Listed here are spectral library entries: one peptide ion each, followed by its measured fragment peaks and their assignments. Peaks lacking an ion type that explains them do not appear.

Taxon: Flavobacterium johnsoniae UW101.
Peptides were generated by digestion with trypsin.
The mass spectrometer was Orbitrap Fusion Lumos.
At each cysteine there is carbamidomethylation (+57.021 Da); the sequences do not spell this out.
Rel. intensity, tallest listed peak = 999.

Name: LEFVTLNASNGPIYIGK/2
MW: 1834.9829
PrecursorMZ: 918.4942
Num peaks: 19
147.11 87 y1
183.11 89 internal VT-H2O
183.15 87 internal PI-CO
201.12 153 internal VT
204.13 486 y2
211.14 124 internal PI
215.14 485 a2
243.13 999 b2
317.22 213 y3
374.21 116 internal PIY
390.20 309 b3
480.28 354 y4
747.43 167 y7
861.48 109 y8
948.51 123 y9
1133.59 144 y11
1134.59 177 y11 13C
1246.68 115 y12
1347.72 119 y13
Match confidence: firm

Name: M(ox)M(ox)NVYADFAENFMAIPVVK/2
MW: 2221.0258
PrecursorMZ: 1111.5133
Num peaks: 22
169.13 80 internal PV-CO
197.13 229 internal PV
203.08 123 internal MA
211.14 27 internal IP
228.17 32 y2-H2O
231.08 134 b2-CH4SO
246.18 299 y2
262.08 36 internal M(ox)N
295.08 344 b2
296.20 181 internal PVV
345.12 217 b3-CH4SO
345.25 47 y3
361.15 77 internal M(ox)NV
409.12 272 b3
442.30 999 y4
444.19 93 b4-CH4SO
464.19 44 internal NFMA
480.19 215 a4
508.19 306 b4
555.38 94 y5
626.42 66 y6
1365.71 42 y12
Match confidence: firm